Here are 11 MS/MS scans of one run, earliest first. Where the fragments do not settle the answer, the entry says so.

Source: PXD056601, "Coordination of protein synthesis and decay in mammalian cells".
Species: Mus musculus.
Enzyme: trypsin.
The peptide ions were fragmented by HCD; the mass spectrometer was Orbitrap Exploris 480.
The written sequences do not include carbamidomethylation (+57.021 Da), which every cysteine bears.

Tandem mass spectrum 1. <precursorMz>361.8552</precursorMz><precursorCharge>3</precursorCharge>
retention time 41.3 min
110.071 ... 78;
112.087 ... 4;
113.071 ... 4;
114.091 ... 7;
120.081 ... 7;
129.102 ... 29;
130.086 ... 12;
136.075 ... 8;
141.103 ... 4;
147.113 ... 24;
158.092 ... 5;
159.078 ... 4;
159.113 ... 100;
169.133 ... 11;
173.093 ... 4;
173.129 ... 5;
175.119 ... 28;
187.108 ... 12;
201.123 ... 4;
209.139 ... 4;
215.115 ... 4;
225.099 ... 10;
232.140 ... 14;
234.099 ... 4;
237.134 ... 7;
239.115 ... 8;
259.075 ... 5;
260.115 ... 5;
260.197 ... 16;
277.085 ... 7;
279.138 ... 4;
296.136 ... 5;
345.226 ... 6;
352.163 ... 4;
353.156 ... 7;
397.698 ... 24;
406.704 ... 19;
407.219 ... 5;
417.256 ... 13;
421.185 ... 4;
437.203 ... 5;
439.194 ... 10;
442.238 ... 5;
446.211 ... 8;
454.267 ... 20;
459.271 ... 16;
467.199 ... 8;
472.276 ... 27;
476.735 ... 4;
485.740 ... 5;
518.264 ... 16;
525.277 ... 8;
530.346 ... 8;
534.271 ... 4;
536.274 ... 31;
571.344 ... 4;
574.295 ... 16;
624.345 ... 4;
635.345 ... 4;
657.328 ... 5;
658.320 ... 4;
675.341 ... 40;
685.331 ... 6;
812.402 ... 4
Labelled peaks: 175.119 = y1 | 232.140 = y2 | 345.226 = y3 | 459.271 = y4 | 574.295 = y5 | 675.341 = y6 | 812.402 = y7 | 406.704 = y7^2 | 485.740 = y9^2 | 158.092 = y1-NH3 | 215.115 = y2-NH3 | 442.238 = y4-NH3 | 279.138 = y5-NH3^2 | 657.328 = y6-H2O | 658.320 = y6-NH3 | 397.698 = y7-H2O^2 | 476.735 = y9-H2O^2 | 296.136 = GTH internal | 110.071 = imm. H | 112.087 = imm. R-NH3
Proposed sequence: LGTHTDNIGR - 0.99
Protein: E3 ubiquitin-protein ligase TRIM65 (Trim65, Q8BFW4) | Residues whose order the peaks leave open: G2-T3

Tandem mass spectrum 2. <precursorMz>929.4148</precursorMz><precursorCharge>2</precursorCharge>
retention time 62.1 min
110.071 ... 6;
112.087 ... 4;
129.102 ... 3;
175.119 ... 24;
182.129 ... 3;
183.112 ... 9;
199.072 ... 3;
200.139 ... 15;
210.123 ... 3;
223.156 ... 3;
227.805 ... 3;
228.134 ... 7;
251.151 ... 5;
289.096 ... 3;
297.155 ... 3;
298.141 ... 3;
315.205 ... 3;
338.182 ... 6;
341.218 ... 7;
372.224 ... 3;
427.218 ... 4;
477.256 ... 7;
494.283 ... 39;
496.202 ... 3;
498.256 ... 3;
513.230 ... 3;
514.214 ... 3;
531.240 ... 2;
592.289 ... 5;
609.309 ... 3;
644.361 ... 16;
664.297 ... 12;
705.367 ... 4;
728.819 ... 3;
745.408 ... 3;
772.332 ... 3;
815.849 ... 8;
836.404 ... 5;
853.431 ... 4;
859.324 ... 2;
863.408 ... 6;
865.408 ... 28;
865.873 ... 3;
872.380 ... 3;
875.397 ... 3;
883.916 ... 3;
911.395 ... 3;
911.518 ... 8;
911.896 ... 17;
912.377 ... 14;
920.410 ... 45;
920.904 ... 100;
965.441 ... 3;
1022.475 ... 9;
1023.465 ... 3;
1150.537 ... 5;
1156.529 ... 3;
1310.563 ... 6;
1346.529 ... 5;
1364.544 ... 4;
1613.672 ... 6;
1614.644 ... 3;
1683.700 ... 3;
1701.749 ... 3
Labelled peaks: 175.119 = y1 | 494.283 = y3 | 609.309 = y4 | 853.431 = y6 | 664.297 = y10^2 | 728.819 = y11^2 | 772.332 = y12^2 | 815.849 = y13^2 | 228.134 = b2 | 531.240 = b5 | 1364.544 = b12 | 1683.700 = b14 | 477.256 = y3-NH3 | 592.289 = y4-NH3 | 705.367 = y5-NH3 | 836.404 = y6-NH3 | 965.441 = y7-NH3 | 1022.475 = y8-NH3 | 1150.537 = y9-NH3 | 1310.563 = y10-NH3 | 1613.672 = y13-NH3 | 210.123 = b2-H2O | 297.155 = b3-H2O | 298.141 = b3-NH3 | 513.230 = b5-H2O | 514.214 = b5-NH3 | 859.324 = b8-NH3 | 1346.529 = b12-H2O | 200.139 = a2 | 920.410 = prec-H2O^2 | 920.904 = prec-NH3^2 | 289.096 = CQ internal | 112.087 = imm. R-NH3
Proposed sequence: QVSSECQGEMLDYRR - 0.99
Protein: Golgi apparatus protein 1 (Glg1, Q61543) | Residues whose order the peaks leave open: Q1-V2, C6-E9, M10-L11, Y13-R14

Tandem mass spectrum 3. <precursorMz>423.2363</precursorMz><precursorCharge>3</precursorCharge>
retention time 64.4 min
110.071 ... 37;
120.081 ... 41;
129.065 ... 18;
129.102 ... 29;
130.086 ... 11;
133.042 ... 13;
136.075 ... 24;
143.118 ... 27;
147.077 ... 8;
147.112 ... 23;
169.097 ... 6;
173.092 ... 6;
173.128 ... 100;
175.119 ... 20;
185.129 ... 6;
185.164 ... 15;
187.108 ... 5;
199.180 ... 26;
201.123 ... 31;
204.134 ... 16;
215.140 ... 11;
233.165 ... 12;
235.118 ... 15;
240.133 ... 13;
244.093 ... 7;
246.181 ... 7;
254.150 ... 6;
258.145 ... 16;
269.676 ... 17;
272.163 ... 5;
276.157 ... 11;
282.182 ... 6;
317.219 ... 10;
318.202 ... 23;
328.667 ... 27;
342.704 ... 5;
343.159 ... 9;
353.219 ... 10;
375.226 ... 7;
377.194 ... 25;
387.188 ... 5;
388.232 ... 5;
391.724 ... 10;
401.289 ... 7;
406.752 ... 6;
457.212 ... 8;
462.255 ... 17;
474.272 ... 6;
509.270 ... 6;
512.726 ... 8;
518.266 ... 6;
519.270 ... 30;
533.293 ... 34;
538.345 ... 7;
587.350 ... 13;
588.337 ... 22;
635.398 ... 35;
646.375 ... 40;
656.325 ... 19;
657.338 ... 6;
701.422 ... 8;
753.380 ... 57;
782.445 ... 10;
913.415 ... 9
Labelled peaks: 147.112 = y1 | 588.337 = y5 | 782.445 = y7 | 391.724 = y7^2 | 258.145 = b3 | 129.102 = y1-H2O | 130.086 = y1-NH3 | 240.133 = b3-H2O | 353.219 = b4-H2O | 509.270 = b10-NH3^2 | 143.118 = a2
Proposed sequence: GLSLDPPKEPSK - 0.90
Protein: Multivesicular body subunit 12A (Mvb12a, Q78HU3) | Residues whose order the peaks leave open: G1-S3, L4-D5, K8-S11
Probable second peptide in the scan: LLECPHMNVR [z=3] - 175.119 = y1 | 388.232 = y3 | 519.270 = y4 | 753.380 = y6 | 913.415 = y7

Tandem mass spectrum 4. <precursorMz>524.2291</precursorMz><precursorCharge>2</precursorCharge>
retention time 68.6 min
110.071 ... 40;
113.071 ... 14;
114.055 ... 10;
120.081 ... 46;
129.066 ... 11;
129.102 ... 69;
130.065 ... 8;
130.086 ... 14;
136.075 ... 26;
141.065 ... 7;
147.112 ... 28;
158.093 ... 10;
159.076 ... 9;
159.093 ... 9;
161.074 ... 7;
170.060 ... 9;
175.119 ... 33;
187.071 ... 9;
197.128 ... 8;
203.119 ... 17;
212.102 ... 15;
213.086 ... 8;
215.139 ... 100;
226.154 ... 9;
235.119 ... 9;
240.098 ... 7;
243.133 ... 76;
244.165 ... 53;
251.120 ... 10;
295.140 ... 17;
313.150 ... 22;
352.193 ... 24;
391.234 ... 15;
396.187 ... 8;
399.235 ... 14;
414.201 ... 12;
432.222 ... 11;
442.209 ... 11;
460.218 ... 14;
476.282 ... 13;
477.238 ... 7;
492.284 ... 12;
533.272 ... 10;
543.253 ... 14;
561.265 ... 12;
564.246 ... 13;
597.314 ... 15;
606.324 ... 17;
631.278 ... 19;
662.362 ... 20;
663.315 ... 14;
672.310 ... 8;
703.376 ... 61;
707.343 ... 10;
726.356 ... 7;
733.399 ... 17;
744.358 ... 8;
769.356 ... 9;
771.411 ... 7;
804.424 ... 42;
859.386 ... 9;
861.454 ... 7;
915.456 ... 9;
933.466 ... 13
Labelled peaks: 175.119 = y1 | 631.278 = y5 | 744.358 = y6 | 859.386 = y7 | 158.093 = y1-NH3 | 161.074 = a2 | 110.071 = imm. H
Proposed sequence: GMDLGMMHR - 0.90
Protein: Translation initiation factor IF-3, mitochondrial (Mtif3, Q9CZD5) | Residues whose order the peaks leave open: G1-M2, G5-H8
Probable second peptide in the scan: LETPNTFPK [z=2] - 147.112 = y1 | 243.133 = b2 | 244.165 = y2 | 391.234 = y3 | 492.284 = y4 | 606.324 = y5 | 703.376 = y6 | 804.424 = y7 | 933.466 = y8

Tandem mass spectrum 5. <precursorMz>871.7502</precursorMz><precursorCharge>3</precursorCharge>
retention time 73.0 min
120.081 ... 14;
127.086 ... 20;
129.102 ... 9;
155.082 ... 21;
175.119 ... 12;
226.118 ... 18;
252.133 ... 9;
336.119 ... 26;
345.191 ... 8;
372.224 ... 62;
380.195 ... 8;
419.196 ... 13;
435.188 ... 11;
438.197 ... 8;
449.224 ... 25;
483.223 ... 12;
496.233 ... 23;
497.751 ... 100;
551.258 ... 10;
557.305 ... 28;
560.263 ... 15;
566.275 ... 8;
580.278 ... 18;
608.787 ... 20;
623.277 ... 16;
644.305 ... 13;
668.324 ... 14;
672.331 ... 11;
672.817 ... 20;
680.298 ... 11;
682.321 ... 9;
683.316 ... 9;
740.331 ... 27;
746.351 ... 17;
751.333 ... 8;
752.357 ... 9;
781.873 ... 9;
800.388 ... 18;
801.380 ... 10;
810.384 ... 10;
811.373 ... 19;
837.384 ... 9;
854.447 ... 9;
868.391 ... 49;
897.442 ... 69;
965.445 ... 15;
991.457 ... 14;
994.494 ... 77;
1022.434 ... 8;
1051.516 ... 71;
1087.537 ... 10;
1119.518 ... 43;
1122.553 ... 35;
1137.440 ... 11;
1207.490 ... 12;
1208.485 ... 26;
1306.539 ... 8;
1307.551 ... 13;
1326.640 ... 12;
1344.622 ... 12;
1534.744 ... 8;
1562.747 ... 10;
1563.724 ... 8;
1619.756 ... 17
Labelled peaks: 372.224 = y4 | 557.305 = y6 | 672.331 = y7 | 800.388 = y9 | 897.442 = y10 | 449.224 = y10^2 | 994.494 = y11 | 497.751 = y11^2 | 1051.516 = y12 | 1122.553 = y13 | 1326.640 = y15 | 226.118 = b3 | 740.331 = b8 | 811.373 = b9 | 868.391 = b10 | 965.445 = b11 | 483.223 = b11^2 | 1119.518 = b13 | 560.263 = b13^2 | 608.787 = b14^2 | 644.305 = b15^2 | 1344.622 = b16 | 672.817 = b16^2 | 746.351 = b17^2 | 1562.747 = b18 | 781.873 = b18^2 | 1619.756 = b19 | 810.384 = b19^2 | 129.102 = y1-H2O | 551.258 = b13-H2O^2 | 801.380 = b19-H2O^2 | 1534.744 = a18 | 127.086 = PG-CO internal | 155.082 = PG internal | 252.133 = GPP internal | 380.195 = PGPAG internal | 438.197 = PPGAD internal | 120.081 = imm. F
Proposed sequence: GAPGDRGEAGPPGPAGFAGPPGADGQPGAK - 0.98
Protein: Collagen alpha-1(I) chain (Col1a1, P11087) | Residues whose order the peaks leave open: G1-P3, G4-E8, P12-G13, G22-A23, G25-Q26, P27-K30

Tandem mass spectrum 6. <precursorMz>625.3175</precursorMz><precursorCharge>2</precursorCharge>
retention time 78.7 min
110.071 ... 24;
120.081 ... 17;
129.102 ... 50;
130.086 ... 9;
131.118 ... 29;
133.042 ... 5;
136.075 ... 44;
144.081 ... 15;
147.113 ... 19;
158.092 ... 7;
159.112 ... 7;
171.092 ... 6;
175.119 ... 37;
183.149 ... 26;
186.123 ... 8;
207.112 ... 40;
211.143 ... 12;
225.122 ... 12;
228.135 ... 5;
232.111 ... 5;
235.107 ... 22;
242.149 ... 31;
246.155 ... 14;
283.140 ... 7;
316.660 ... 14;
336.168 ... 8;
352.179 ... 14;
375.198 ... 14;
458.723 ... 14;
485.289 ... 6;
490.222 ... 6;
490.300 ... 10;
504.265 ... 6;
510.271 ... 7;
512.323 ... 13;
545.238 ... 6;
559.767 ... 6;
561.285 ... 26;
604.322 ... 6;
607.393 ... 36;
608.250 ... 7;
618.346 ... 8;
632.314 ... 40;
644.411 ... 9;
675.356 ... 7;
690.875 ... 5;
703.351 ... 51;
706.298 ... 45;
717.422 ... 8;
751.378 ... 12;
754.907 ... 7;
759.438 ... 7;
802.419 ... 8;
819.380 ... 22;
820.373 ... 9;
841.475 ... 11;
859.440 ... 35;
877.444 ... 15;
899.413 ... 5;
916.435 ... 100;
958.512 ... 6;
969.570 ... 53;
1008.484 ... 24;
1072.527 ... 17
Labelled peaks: 147.113 = y1 | 618.346 = y5 | 877.444 = y7 | 1008.484 = y8 | 242.149 = b2 | 129.102 = y1-H2O | 130.086 = y1-NH3 | 859.440 = y7-H2O | 559.767 = y9-H2O^2 | 225.122 = b2-NH3 | 133.042 = imm. C(cam)
Proposed sequence: LQMCVQTLEK - 0.90
Protein: Thyroid hormone receptor interactor 11 (Trip11, B2RY51) | Residues whose order the peaks leave open: L1-Q2, C4-V5, Q6-E9

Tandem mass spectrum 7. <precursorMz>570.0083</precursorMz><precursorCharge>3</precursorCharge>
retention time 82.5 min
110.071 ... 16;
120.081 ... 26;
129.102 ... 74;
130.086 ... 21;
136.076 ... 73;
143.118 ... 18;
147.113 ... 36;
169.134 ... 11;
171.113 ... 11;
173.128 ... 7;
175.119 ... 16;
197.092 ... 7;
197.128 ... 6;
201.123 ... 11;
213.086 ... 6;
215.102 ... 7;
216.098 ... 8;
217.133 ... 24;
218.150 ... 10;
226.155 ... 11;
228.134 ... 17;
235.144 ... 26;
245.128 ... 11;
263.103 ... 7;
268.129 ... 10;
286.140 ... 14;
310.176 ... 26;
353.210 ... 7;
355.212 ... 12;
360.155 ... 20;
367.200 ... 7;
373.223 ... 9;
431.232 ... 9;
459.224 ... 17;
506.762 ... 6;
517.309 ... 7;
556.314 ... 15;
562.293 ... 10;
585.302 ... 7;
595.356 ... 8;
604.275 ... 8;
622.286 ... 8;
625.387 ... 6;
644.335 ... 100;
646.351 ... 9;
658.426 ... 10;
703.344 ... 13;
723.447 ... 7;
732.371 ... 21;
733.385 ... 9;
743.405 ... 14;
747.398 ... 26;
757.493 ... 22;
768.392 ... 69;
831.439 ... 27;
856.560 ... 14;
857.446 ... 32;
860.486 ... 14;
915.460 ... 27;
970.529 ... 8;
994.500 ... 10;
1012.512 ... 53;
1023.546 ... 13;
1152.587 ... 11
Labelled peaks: 147.113 = y1 | 218.150 = y2 | 625.387 = y12^2 | 723.447 = y14^2 | 129.102 = y1-H2O | 130.086 = y1-NH3 | 201.123 = y2-NH3 | 245.128 = b2-H2O | 235.144 = a2 | 110.071 = imm. H | 136.076 = imm. Y
Proposed sequence: YVPVKGDHVIGIVIAK - 0.90
Protein: Exosome complex component RRP40 (Exosc3, Q7TQK4) | Residues whose order the peaks leave open: Y1-V2, P3-V4, K5-I14
Probable second peptide in the scan: KPFPDFVYK [z=2] - 226.155 = b2 | 310.176 = y2 | 373.223 = b3 | 556.314 = y4 | 585.302 = b5 | 732.371 = b6 | 768.392 = y6 | 831.439 = b7 | 915.460 = y7 | 994.500 = b8 | 1012.512 = y8

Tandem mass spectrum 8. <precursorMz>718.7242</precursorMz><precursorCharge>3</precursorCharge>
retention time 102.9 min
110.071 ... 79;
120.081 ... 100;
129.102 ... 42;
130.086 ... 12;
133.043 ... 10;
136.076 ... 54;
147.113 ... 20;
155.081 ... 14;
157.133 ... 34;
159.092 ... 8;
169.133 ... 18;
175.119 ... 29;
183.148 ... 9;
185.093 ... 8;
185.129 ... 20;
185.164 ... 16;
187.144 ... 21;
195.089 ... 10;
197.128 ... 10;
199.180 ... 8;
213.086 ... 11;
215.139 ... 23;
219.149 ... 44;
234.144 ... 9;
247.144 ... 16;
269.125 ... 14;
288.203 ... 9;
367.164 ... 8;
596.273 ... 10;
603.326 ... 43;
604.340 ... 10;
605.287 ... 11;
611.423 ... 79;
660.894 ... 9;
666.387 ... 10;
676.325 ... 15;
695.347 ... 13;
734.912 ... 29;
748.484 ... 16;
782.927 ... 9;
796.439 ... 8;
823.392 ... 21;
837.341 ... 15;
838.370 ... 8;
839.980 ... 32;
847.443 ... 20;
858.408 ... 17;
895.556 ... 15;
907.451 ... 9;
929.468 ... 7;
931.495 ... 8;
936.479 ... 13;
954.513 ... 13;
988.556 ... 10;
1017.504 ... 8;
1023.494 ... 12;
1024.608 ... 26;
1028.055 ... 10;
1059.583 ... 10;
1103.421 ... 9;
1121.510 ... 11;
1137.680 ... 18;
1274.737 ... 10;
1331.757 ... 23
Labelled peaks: 175.119 = y1 | 288.203 = y2 | 611.423 = y5 | 748.484 = y6 | 895.556 = y7 | 1137.680 = y9 | 1274.737 = y10 | 1331.757 = y11 | 666.387 = y11^2 | 734.912 = y12^2 | 839.980 = y14^2 | 954.513 = y16^2 | 1028.055 = y17^2 | 247.144 = b2 | 219.149 = a2 | 195.089 = HG internal | 110.071 = imm. H | 120.081 = imm. F
Proposed sequence: VFNDPIHGHIEFHPLLIR - 0.99
Protein: Deoxynucleoside triphosphate triphosphohydrolase SAMHD1 (Samhd1, Q60710) | Residues whose order the peaks leave open: N3-D4, P5-I6, I10-E11, P14-L16
Probable second peptide in the scan: DPNDHTVCYLLFANQSEK [z=3] - 147.113 = y1 | 213.086 = b2 | 605.287 = y5 | 676.325 = y6 | 823.392 = y7 | 936.479 = y8

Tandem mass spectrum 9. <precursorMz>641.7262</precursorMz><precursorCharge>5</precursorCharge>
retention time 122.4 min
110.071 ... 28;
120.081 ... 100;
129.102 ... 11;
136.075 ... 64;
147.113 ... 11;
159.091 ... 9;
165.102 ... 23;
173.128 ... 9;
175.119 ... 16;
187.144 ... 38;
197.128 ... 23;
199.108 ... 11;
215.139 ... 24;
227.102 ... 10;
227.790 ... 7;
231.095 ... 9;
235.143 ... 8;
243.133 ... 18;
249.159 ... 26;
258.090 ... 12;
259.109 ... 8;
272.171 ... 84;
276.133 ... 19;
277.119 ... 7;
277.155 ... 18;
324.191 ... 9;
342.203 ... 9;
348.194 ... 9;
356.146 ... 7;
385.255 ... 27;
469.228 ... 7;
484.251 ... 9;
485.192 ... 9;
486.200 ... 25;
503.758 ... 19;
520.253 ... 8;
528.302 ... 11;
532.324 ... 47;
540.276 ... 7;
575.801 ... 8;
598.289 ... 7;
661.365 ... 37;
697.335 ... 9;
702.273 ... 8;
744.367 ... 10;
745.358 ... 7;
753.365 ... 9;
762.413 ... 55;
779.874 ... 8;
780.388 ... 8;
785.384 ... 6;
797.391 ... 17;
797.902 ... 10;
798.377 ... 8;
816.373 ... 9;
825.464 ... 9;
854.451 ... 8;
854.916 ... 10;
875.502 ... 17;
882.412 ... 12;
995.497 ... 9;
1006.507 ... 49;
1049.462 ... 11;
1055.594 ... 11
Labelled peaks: 147.113 = y1 | 825.464 = y6 | 575.801 = y9^2 | 797.391 = y13^2 | 243.133 = b2 | 342.203 = b3 | 129.102 = y1-H2O | 1006.507 = y16-H2O^2 | 324.191 = b3-H2O | 215.139 = a2 | 110.071 = imm. H | 136.075 = imm. Y | 159.091 = imm. W
Proposed sequence: EIVYPTIEETHWLSNLESTHWLEHIK - 0.60

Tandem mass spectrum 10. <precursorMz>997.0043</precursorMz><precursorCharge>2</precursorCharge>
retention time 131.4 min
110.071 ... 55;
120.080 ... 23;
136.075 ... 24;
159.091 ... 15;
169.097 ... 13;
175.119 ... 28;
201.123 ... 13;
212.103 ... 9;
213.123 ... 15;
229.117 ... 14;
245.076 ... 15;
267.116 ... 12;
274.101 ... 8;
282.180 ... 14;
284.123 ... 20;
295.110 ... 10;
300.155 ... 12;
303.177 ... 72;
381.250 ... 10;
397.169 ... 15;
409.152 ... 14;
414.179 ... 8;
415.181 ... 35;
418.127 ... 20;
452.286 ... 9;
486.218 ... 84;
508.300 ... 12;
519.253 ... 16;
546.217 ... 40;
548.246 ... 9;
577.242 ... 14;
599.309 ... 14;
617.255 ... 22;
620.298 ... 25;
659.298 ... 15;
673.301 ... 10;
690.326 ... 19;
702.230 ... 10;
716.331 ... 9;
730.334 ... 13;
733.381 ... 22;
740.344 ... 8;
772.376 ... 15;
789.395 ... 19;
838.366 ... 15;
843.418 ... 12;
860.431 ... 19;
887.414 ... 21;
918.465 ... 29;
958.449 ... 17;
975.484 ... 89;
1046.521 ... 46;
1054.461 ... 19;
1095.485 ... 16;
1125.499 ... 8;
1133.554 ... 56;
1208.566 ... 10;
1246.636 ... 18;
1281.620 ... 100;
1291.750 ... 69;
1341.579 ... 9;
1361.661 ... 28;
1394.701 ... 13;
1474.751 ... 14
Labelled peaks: 175.119 = y1 | 508.300 = y4 | 1291.750 = y11 | 418.127 = b3 | 110.071 = imm. H | 120.080 = imm. F
Proposed sequence: (+42.01)-MDEFHPFIEALLPHVR - 0.90
Residues whose order the peaks leave open: M1-E3, F4-H5, P6-L12, P13-V15

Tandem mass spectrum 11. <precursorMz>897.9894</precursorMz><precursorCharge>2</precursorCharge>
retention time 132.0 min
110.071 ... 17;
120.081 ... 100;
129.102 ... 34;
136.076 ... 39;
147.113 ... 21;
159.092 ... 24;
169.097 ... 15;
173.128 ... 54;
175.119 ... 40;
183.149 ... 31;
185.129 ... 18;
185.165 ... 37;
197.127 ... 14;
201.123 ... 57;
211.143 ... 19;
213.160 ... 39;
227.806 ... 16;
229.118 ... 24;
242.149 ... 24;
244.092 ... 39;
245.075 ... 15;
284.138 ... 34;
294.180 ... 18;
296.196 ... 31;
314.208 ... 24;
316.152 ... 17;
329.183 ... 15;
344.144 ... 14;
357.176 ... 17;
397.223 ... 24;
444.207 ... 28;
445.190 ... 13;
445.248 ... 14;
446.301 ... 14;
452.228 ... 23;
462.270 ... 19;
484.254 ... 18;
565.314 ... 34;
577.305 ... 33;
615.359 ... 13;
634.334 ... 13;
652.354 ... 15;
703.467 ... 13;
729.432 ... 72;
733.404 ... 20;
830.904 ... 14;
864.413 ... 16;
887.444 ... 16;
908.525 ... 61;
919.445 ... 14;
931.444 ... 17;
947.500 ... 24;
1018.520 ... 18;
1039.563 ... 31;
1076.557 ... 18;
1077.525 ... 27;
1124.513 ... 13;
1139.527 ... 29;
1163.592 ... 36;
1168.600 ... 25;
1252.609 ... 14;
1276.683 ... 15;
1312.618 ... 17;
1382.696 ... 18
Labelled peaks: 147.113 = y1 | 294.180 = y2 | 908.525 = y8 | 1039.563 = y9 | 634.334 = y11^2 | 1382.696 = y12 | 213.160 = b2 | 314.208 = b3 | 887.444 = b8 | 129.102 = y1-H2O | 296.196 = b3-H2O | 185.165 = a2 | 316.152 = TVD internal | 344.144 = VDE internal | 445.190 = TVDE internal | 120.081 = imm. F
Proposed sequence: LVTVDEVMPSFLVAFK - 0.98
Protein: Octanoyl-[acyl-carrier-protein]:protein N-octanoyltransferase LIPT2, mitochondrial (Lipt2, Q9D009) | Residues whose order the peaks leave open: L1-V2, E6-V7, P9-A14
Probable second peptide in the scan: SLQDIIAILGM(+15.99)DELSEEDKLTVSR [z=3] - 175.119 = y1 | 201.123 = b2 | 329.183 = b3 | 444.207 = b4 | 1076.557 = y9 | 1163.592 = y10